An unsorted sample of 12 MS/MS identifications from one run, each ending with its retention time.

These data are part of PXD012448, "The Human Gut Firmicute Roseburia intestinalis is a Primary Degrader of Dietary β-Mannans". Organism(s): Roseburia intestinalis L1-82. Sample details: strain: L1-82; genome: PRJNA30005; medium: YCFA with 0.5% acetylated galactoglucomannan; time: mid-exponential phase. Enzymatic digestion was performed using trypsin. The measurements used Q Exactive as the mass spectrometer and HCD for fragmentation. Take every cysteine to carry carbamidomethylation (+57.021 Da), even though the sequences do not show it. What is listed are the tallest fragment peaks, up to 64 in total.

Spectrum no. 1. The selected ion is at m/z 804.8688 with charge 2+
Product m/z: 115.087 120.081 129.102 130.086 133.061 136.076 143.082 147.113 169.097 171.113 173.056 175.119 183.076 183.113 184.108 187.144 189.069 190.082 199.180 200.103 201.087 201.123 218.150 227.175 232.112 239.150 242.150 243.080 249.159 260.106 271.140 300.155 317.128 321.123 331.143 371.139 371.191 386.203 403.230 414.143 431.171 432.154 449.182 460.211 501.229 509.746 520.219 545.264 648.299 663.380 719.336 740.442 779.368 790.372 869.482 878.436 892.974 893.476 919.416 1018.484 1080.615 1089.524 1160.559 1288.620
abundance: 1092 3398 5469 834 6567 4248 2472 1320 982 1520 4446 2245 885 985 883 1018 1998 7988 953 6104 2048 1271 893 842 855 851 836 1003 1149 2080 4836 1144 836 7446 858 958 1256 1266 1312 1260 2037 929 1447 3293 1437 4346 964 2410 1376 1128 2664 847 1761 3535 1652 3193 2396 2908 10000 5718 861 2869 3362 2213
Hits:
1. KQEDFAAEVAAQMGN, probability 99%
Fragment matches: {"115.09": "int. AA-28", "120.08": "immonium F", "133.06": "y1", "143.08": "int. AA", "171.11": "int. VA", "173.06": "y2-17", "183.08": "int. AE-18", "189.07": "int. MG", "190.08": "y2", "200.10": "int. AQ", "201.09": "int. AE", "232.11": "int. QM-28", "239.15": "b2-18", "242.15": "int. VAA", "260.11": "int. QM", "271.14": "int. AAQ", "300.16": "int. AEV", "317.13": "int. QMG", "321.12": "y3", "331.14": "int. AQM", "371.19": "int. AAEV", "386.20": "b3", "431.17": "y4-18", "432.15": "y4-17", "449.18": "y4", "460.21": "b8^2", "501.23": "b4", "509.75": "b9^2", "520.22": "y5", "545.26": "b10^2", "648.30": "b5", "719.34": "b6", "790.37": "b7", "919.42": "b8", "1018.48": "b9", "1089.52": "b10", "1160.56": "b11", "1288.62": "b12"}
Elution time: 34.9 minutes

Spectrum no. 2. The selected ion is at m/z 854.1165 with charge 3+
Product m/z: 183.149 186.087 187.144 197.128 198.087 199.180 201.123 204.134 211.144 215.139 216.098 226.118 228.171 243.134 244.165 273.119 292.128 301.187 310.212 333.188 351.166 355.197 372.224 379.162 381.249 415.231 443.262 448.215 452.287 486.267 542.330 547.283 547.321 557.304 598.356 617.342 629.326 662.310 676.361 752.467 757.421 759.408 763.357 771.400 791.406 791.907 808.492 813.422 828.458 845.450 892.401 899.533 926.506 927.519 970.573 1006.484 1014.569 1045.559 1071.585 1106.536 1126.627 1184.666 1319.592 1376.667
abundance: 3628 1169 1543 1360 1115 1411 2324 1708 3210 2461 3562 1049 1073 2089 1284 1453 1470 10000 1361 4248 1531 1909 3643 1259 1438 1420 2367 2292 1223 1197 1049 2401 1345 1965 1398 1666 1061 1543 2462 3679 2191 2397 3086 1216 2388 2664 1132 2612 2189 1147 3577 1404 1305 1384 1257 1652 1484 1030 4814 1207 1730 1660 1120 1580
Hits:
1. VKTGLTADCTSLEIGDFPLVAAPGK, probability 99%
Fragment matches: {"204.13": "y2", "211.14": "b2-17", "226.12": "int. APG", "228.17": "b2", "301.19": "y3", "310.21": "int. PLV", "355.20": "y4-17", "372.22": "y4", "381.25": "int. PLVA", "443.26": "y5", "452.29": "int. PLVAA", "542.33": "y6", "752.47": "y8", "757.42": "y15^2", "899.53": "y9", "1014.57": "y10", "1071.59": "y11", "1184.67": "y12", "1376.67": "b13"}
Elution time: 46.1 minutes

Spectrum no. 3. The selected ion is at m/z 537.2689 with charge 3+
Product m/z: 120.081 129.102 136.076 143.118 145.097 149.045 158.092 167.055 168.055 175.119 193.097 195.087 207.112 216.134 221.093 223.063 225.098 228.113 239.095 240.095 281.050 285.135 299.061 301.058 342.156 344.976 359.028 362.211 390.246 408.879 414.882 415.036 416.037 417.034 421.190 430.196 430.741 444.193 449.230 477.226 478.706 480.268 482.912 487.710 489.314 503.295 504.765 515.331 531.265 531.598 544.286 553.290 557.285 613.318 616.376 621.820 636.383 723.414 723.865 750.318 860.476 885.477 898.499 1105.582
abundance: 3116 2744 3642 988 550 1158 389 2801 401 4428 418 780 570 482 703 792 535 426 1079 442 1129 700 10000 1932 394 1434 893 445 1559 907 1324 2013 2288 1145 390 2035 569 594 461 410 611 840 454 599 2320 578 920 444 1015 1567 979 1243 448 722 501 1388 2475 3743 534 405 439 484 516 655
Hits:
1. YGFHGTSHSFVSKR, probability 99%
Fragment matches: {"120.08": "immonium F", "136.08": "immonium Y", "158.09": "y1-17", "175.12": "y1", "193.10": "a2", "195.09": "int. HG", "216.13": "int. SK", "221.09": "b2", "225.10": "int. SH", "285.14": "int. FH", "342.16": "int. GFH", "362.21": "y6^2", "390.25": "y3", "414.88": "y11^3", "430.74": "y7^2", "444.19": "b8^2", "478.71": "b9-18^2", "482.91": "y13^3", "487.71": "b9^2", "489.31": "y4", "531.27": "precursor-18^3", "531.60": "precursor-18^3 13C", "544.29": "y10-18^2", "553.29": "y10^2", "621.82": "y11^2", "636.38": "y5", "723.41": "y6", "723.87": "y13^2", "750.32": "b7", "860.48": "y7", "1105.58": "y10"}
Elution time: 13.7 minutes

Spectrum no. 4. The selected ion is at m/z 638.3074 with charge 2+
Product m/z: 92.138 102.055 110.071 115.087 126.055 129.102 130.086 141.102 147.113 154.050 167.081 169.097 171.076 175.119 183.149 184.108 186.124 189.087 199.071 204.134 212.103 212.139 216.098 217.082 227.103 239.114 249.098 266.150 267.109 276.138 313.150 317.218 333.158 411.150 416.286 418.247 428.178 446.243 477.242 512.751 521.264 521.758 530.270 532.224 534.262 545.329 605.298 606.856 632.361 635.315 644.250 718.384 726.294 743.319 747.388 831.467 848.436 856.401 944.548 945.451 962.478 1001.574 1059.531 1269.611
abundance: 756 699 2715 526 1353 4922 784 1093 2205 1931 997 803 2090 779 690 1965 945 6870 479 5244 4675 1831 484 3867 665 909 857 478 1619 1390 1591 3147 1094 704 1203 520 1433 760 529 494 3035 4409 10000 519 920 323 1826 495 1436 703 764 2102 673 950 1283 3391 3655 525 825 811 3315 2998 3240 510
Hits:
1. SEPNTDSEVLGK, probability 99%
Fragment matches: {"102.06": "immonium E", "129.10": "y1-18", "130.09": "y1-17", "147.11": "y1", "184.11": "int. PN-28", "186.12": "y2-18", "189.09": "a2", "199.07": "b2-18", "204.13": "y2", "212.10": "int. PN", "216.10": "int. NT", "217.08": "b2", "227.10": "int. EP", "313.15": "int. PNT", "317.22": "y3", "411.15": "b4-17", "416.29": "y4", "428.18": "b4", "521.26": "y10-18^2", "521.76": "y10-17^2", "530.27": "y10^2", "545.33": "y5", "632.36": "y6", "644.25": "b6", "747.39": "y7", "848.44": "y8", "945.45": "y9-17", "962.48": "y9", "1059.53": "y10"}
Probable second peptide in the scan: M[+15.9949]KGIILAGGSGTR (2+), giving y1 175.12, b2 276.14, b3 333.16, b4 446.24, y5 477.24, y6 534.26, y7 605.30, y8 718.38, y9 831.47, y10 944.55, y11 1001.57
Elution time: 15.6 minutes

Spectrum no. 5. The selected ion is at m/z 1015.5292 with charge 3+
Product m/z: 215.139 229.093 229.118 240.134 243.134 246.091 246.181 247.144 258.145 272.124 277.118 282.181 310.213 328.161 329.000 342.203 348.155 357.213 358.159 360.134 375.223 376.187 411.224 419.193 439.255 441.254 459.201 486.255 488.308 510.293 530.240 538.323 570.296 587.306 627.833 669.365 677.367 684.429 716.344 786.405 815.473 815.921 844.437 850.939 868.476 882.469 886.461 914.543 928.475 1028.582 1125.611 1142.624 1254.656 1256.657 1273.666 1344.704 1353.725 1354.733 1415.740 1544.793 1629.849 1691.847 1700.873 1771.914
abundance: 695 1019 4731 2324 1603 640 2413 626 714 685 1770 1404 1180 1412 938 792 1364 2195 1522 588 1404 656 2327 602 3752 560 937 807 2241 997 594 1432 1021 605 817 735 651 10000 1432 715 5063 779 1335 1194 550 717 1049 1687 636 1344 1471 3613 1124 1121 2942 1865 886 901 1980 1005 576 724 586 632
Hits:
1. VEEKTEKPALEVFEAAMNNVMPVLEVK, probability 99%
Fragment matches: {"215.14": "int. LE-28", "229.09": "int. NN", "229.12": "b2", "240.13": "int. EK-18", "243.13": "int. LE", "246.09": "int. MN", "246.18": "y2", "247.14": "int. VF", "258.15": "int. EK", "272.12": "int. EAA", "277.12": "int. FE", "282.18": "int. PAL", "310.21": "int. PVL", "328.16": "int. NNV", "342.20": "int. LEV", "348.16": "int. FEA", "357.21": "y3-18", "358.16": "b3", "360.13": "int. MNN", "375.22": "y3", "376.19": "int. EVF", "411.22": "int. PALE", "419.19": "int. FEAA", "439.26": "int. PVLE", "441.25": "int. MPVL", "459.20": "int. MNNV", "486.26": "b4", "488.31": "y4", "510.29": "int. PALEV", "538.32": "int. PVLEV", "587.31": "b5", "627.83": "b11^2", "677.37": "b12^2", "684.43": "y6", "716.34": "b6", "815.47": "y7", "844.44": "b7", "850.94": "b15^2", "886.46": "b16^2", "914.54": "y8", "1028.58": "y9", "1125.61": "b10", "1142.62": "y10", "1254.66": "b11", "1273.67": "y11", "1344.70": "y12", "1353.73": "b12", "1354.73": "b12 13C", "1415.74": "y13", "1544.79": "y14", "1629.85": "b14", "1691.85": "y15", "1700.87": "b15", "1771.91": "b16"}
Elution time: 57.7 minutes

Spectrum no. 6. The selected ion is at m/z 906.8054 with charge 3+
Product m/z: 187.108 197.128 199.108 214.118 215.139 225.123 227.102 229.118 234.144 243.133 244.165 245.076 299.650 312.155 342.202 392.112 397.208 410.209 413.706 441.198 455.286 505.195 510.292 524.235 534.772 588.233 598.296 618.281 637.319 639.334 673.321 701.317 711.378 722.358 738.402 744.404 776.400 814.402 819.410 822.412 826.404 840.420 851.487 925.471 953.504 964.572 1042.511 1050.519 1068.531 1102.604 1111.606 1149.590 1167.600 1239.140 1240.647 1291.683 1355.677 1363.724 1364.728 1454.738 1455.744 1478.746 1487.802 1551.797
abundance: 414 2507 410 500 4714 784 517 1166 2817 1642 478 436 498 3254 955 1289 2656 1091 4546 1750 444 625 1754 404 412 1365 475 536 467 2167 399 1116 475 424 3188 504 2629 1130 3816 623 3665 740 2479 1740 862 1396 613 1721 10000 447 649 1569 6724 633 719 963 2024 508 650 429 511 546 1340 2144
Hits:
1. ELPSREQIDVPVDEM[+15.9949]LIVELYSK, probability 99%
Fragment matches: {"197.13": "int. VP", "199.11": "y3^2", "215.14": "a2", "225.12": "b2-18", "229.12": "int. ID", "234.14": "y2", "243.13": "b2", "245.08": "int. DE", "312.16": "int. DVP", "342.20": "int. IVE", "392.11": "int. DEM[+15.9949]", "397.21": "y3", "441.20": "int. PVDE", "455.29": "int. LIVE", "505.20": "int. DEM[+15.9949]L", "510.29": "y4", "534.77": "b9^2", "588.23": "int. PVDEM[+15.9949]", "598.30": "int. PSREQ", "639.33": "y5", "701.32": "int. PVDEM[+15.9949]L", "711.38": "int. PSREQI", "738.40": "y6", "744.40": "y13-64^2", "776.40": "y13^2", "822.41": "b7-18", "840.42": "b7", "851.49": "y7", "953.50": "b8", "964.57": "y8", "1050.52": "b9-18", "1068.53": "b9", "1111.61": "y9", "1149.59": "b10-18", "1167.60": "b10", "1240.65": "y10", "1291.68": "y11-64", "1355.68": "y11", "1363.72": "b12", "1364.73": "b12 13C", "1454.74": "y12", "1455.74": "y12 13C", "1478.75": "b13", "1487.80": "y13-64", "1551.80": "y13"}
Elution time: 52.1 minutes

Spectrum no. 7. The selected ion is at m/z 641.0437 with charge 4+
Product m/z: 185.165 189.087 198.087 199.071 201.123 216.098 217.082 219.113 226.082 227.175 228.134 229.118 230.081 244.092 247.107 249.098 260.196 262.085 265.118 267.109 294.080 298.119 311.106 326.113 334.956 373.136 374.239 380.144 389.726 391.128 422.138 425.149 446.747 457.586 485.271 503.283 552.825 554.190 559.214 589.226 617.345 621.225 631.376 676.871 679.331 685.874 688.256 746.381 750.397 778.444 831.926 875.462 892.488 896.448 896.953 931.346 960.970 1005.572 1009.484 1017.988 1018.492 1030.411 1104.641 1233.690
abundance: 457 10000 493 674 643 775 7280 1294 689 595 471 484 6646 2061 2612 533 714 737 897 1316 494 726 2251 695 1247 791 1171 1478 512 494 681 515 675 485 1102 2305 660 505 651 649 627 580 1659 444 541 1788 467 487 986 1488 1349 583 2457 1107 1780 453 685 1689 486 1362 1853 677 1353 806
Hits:
1. SEYM[+15.9949]NEEYEHEVINFKENIK, probability 99%
Fragment matches: {"189.09": "a2", "199.07": "b2-18", "201.12": "int. EV-28", "216.10": "int. NE-28", "217.08": "b2", "226.08": "int. NE-18", "228.13": "int. IN", "229.12": "int. EV", "244.09": "int. NE", "249.10": "int. EH-18", "260.20": "y2", "262.09": "int. M[+15.9949]N", "267.11": "int. EH", "311.11": "int. YM[+15.9949]", "373.14": "int. NEE", "374.24": "y3", "380.14": "b3", "389.73": "y6^2", "391.13": "int. M[+15.9949]NE", "425.15": "int. YM[+15.9949]N", "446.75": "y7^2", "457.59": "y11^3", "485.27": "y4-18", "503.28": "y4", "552.83": "y9^2", "554.19": "int. EYM[+15.9949]N", "559.21": "int. EYEH", "617.35": "y10^2", "631.38": "y5", "676.87": "y11-18^2", "685.87": "y11^2", "750.40": "y12^2", "778.44": "y6", "831.93": "y13^2", "875.46": "y7-17", "892.49": "y7", "896.45": "y14^2", "896.95": "y14^2 13C", "960.97": "y15^2", "1005.57": "y8", "1009.48": "y16-17^2", "1017.99": "y16^2", "1018.49": "y16^2 13C", "1104.64": "y9", "1233.69": "y10"}
Elution time: 26.3 minutes

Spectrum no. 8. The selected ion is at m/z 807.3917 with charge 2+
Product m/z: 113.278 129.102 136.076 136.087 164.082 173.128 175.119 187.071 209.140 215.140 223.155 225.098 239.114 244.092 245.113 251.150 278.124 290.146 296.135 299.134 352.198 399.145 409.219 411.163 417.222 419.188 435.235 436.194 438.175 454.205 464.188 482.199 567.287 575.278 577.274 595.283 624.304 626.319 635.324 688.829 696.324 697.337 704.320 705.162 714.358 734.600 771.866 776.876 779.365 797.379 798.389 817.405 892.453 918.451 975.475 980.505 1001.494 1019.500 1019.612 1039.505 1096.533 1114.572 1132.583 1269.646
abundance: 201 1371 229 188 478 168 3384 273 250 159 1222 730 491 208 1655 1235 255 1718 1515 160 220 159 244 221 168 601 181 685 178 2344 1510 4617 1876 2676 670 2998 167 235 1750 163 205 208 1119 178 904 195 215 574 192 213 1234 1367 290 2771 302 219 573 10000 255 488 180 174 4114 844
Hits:
1. ADGTHITTLEGVEDR, probability 99%
Fragment matches: {"175.12": "y1", "187.07": "b2", "215.14": "int. IT", "223.16": "int. HI-28", "239.11": "int. TH", "244.09": "b3", "251.15": "int. HI", "278.12": "int. GTH-18", "290.15": "y2", "296.14": "int. GTH", "352.20": "int. THI", "409.22": "int. GTHI", "411.16": "int. DGTH", "419.19": "y3", "454.21": "a5", "464.19": "b5-18", "482.20": "b5", "567.29": "a6", "575.28": "y5", "577.27": "b6-18", "595.28": "b6", "626.32": "y11-18^2", "635.32": "y11^2", "696.32": "b7", "704.32": "y6", "714.36": "y13^2", "771.87": "y14^2", "779.37": "b8-18", "797.38": "b8", "798.39": "precursor-18^2", "817.41": "y7", "892.45": "b9-18", "918.45": "y8", "1001.49": "y9-18", "1019.50": "y9", "1039.51": "b10", "1096.53": "b11", "1114.57": "y10-18", "1132.58": "y10", "1269.65": "y11"}
Elution time: 19.6 minutes

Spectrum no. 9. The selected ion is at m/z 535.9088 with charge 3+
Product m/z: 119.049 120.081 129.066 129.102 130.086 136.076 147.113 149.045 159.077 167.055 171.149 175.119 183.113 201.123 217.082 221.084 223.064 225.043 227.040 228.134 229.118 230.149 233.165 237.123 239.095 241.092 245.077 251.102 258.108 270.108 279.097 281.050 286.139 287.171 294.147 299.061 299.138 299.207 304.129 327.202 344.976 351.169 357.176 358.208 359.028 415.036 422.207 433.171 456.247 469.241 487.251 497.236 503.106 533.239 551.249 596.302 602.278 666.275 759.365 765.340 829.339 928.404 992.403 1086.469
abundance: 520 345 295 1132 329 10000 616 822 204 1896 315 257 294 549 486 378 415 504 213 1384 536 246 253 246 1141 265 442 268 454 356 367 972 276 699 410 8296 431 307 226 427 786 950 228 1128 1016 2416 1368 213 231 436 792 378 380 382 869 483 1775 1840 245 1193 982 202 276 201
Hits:
1. AGVVEGTYYDEAGM[+15.9949]K, probability 99%
Fragment matches: {"129.07": "b2", "129.10": "y1-18", "130.09": "y1-17", "136.08": "immonium Y", "147.11": "y1", "228.13": "b3", "230.15": "y2-64", "258.11": "int. EAG", "286.14": "int. VEG", "287.17": "y3-64", "294.15": "y2", "299.21": "a4", "327.20": "b4", "351.17": "y3", "358.21": "y4-64", "422.21": "y4", "456.25": "b5", "487.25": "y5-64", "533.24": "y5-18", "551.25": "y5", "596.30": "b7-18", "602.28": "y6-64", "666.28": "y6", "759.37": "b8-18", "765.34": "y7-64", "829.34": "y7", "928.40": "y8-64", "992.40": "y8", "1086.47": "y10-64"}
Elution time: 19.7 minutes

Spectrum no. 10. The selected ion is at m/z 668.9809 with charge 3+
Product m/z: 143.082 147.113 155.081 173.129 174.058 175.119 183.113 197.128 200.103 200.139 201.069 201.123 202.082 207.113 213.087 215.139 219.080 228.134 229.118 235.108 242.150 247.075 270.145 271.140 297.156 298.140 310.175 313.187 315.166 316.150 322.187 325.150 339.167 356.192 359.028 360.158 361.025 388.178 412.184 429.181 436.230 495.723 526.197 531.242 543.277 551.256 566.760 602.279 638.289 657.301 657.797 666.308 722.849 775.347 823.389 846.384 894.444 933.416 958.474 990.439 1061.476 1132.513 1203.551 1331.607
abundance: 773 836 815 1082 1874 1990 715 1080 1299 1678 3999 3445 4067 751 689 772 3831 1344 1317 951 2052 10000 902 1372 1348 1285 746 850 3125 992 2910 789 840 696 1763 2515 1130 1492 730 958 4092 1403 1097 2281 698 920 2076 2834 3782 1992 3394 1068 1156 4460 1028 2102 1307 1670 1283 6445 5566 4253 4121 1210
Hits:
1. MDLSNLQAAAGSAHSDNFR, probability 99%
Fragment matches: {"143.08": "int. AA", "173.13": "int. LS-28", "175.12": "y1", "183.11": "int. LS-18", "200.10": "int. QA", "200.14": "int. NL-28", "201.12": "int. LS", "202.08": "int. SN", "219.08": "a2", "228.13": "int. NL", "229.12": "int. DL", "242.15": "int. LQ", "247.08": "b2", "271.14": "int. QAA", "297.16": "int. LSN-18", "298.14": "int. DLS-18", "313.19": "int. LQA", "315.17": "int. LSN", "316.15": "int. DLS", "322.19": "y2", "356.19": "int. NLQ", "360.16": "b3", "388.18": "y6^2", "429.18": "b4-18", "436.23": "y3", "495.72": "y9^2", "531.24": "y10^2", "551.26": "y4", "566.76": "y11^2", "602.28": "y12^2", "638.29": "y5", "657.80": "y13-17^2", "666.31": "y13^2", "722.85": "y14^2", "775.35": "y6", "823.39": "y16^2", "846.38": "y7", "933.42": "y8", "990.44": "y9", "1061.48": "y10", "1132.51": "y11", "1203.55": "y12", "1331.61": "y13"}
Elution time: 29.9 minutes

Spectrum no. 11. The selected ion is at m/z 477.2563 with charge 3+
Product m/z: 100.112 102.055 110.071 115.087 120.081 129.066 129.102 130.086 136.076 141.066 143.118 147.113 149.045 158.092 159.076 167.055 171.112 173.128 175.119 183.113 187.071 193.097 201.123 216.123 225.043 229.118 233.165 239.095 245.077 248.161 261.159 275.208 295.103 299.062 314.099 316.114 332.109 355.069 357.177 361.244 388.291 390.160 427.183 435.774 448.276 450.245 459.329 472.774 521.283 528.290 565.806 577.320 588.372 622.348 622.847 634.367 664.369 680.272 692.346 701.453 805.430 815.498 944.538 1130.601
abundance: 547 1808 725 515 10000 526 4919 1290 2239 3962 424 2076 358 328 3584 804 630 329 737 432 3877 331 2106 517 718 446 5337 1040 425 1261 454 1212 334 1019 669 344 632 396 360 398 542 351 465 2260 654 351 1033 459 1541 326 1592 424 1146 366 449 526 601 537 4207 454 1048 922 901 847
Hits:
1. ADLGEENLEALKK, probability 99%
Fragment matches: {"102.06": "immonium E", "129.10": "y1-18", "130.09": "y1-17", "147.11": "y1", "159.08": "a2", "187.07": "b2", "275.21": "y2", "316.11": "int. GEE", "357.18": "b4", "388.29": "y3", "459.33": "y4", "472.77": "y8^2", "528.29": "y9-18^2", "565.81": "y10^2", "588.37": "y5", "622.35": "y11^2", "622.85": "y11^2 13C", "701.45": "y6", "815.50": "y7", "944.54": "y8", "1130.60": "y10"}
Probable second peptide in the scan: EHNNANIIAFGAR (3+), giving y1 175.12, y4 450.25, y5 521.28, y6 634.37, b6 680.27
Elution time: 21.0 minutes

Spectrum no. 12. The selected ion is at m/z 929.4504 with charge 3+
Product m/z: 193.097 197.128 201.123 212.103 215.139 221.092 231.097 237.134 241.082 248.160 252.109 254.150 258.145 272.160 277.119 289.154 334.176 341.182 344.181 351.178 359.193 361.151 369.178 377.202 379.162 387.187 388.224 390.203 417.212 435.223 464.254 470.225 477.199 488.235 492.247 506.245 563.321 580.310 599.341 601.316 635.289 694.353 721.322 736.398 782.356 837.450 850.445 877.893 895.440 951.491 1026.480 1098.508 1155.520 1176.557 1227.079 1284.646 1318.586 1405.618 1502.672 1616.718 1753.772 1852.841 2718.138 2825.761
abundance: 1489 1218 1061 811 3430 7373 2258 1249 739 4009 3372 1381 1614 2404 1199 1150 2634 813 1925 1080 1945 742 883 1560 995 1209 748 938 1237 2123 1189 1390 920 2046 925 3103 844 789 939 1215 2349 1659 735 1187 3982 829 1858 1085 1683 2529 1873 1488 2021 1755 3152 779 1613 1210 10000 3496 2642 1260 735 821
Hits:
1. YGITGVTEIVHNPSYEMLFEEETK, probability 99%
Fragment matches: {"193.10": "a2", "197.13": "int. IT-18", "201.12": "int. VT", "212.10": "int. NP", "215.14": "int. IT", "221.09": "b2", "231.10": "int. TE", "237.13": "int. VH", "248.16": "y2", "252.11": "int. HN", "254.15": "int. GIT-18", "258.15": "int. TGV", "272.16": "int. GIT", "277.12": "int. FE", "334.18": "b3", "344.18": "int. TEI", "351.18": "int. VHN", "359.19": "y3-18", "377.20": "y3", "387.19": "int. GVTE", "390.20": "int. LFE", "417.21": "b4-18", "435.22": "b4", "464.25": "a5", "477.20": "int. PSYE", "488.24": "y4-18", "492.25": "b5", "506.25": "y4", "635.29": "y5", "721.32": "int. PSYEML", "782.36": "y6", "895.44": "y7", "1026.48": "y8", "1098.51": "y18^2", "1155.52": "y9", "1176.56": "y20^2", "1227.08": "y21^2", "1284.65": "b12", "1318.59": "y10", "1405.62": "y11", "1502.67": "y12", "1616.72": "y13", "1753.77": "y14", "1852.84": "y15"}
Elution time: 49.1 minutes